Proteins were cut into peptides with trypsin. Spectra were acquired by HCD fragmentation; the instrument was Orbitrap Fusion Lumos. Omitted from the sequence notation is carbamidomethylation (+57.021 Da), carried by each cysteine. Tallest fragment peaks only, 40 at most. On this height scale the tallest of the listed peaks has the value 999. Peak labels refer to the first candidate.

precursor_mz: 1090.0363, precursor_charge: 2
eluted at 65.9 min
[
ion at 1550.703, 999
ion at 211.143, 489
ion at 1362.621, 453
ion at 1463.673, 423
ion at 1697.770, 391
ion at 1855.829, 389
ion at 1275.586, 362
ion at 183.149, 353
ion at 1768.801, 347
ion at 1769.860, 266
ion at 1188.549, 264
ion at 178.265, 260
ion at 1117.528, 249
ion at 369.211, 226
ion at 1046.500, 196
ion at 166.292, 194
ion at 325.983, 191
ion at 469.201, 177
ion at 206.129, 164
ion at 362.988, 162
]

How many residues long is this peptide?
Peptide length = 21 residues.

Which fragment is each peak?
1046.500 -> y9, 1117.528 -> y10, 1188.549 -> y11, 1275.586 -> y12, 1362.621 -> y13, 1463.673 -> y14, 1550.703 -> y15, 1697.770 -> y16, 1768.801 -> y17, 1855.829 -> y18, 211.143 -> b2, 183.149 -> a2, 369.211 -> internal PISA

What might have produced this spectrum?
IPISAFSTSSAAEQNSNTTPR
Conf.: secure

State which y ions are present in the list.
y9, y10, y11, y12, y13, y14, y15, y16, y17 and y18.

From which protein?
Activating transcription factor 7-interacting protein 1 (ATF7IP, Q6VMQ6), residues 911 to 931.

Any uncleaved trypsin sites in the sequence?
There are none.